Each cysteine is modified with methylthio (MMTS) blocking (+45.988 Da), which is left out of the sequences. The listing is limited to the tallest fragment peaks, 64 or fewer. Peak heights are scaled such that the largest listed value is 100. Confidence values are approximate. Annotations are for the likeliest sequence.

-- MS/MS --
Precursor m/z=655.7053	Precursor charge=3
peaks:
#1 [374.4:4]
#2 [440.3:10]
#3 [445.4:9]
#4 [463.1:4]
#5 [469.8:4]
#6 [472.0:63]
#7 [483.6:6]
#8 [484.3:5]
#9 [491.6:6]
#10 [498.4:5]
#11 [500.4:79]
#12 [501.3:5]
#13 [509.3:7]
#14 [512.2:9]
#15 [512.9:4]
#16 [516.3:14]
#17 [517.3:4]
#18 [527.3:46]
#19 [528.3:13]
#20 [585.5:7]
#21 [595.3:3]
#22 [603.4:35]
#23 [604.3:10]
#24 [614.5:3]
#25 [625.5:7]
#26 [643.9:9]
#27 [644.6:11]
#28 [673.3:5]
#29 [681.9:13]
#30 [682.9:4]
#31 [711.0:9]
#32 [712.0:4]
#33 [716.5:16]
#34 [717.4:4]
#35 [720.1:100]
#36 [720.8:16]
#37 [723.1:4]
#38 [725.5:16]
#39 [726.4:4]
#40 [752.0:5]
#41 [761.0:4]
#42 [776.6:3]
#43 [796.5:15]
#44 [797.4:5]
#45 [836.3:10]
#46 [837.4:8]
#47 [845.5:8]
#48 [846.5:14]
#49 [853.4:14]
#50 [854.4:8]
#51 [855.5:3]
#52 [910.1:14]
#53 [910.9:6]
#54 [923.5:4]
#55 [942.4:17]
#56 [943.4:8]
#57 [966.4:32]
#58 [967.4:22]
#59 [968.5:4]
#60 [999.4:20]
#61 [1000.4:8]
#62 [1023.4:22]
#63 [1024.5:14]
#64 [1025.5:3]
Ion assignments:
445.4  y4
472.0  y9++
500.4  y10++
509.3  b5-H2O
512.2  b11++
516.3  y5
517.3  y5 isotope
527.3  b5
528.3  b5 isotope
603.4  y6
604.3  y6 isotope
625.5  b13++
681.9  b14++
711.0  y15-H2O++
716.5  y7
717.4  y7 isotope
720.1  y15++
725.5  b15++
761.0  b16++
776.6  y16++
796.5  b17++ or b8
845.5  y8
853.4  b9
854.4  b9 isotope
910.1  b19++ or y19-H2O++
942.4  y9
943.4  y9 isotope
966.4  b10
967.4  b10 isotope
999.4  y10
1000.4  y10 isotope
1023.4  b11
1024.5  b11 isotope
Proposed sequence: KATLIPGDGIGPEISAAVQK
P(correct): 99%
Modified residues: none
Molecular formula: C87H149N23O28
Calculated mass: 1964.0942 Da
Precursor mass error: -0.1 ppm
Explained intensity: 78%
Bond coverage: 10 of 19
From protein: Isocitrate dehydrogenase [NAD] subunit, mitochondrial (BEMITA_LOCUS4779, A0A9P0A730)
Residues: 25-44
Organism: Bemisia tabaci

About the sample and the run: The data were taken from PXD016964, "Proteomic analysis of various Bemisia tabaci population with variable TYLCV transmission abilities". The sample under study is from Bemisia tabaci. The protein sample was treated with trypsin for digestion. Run on LTQ Orbitrap Velos. Fragment tolerance: 0.5 m/z.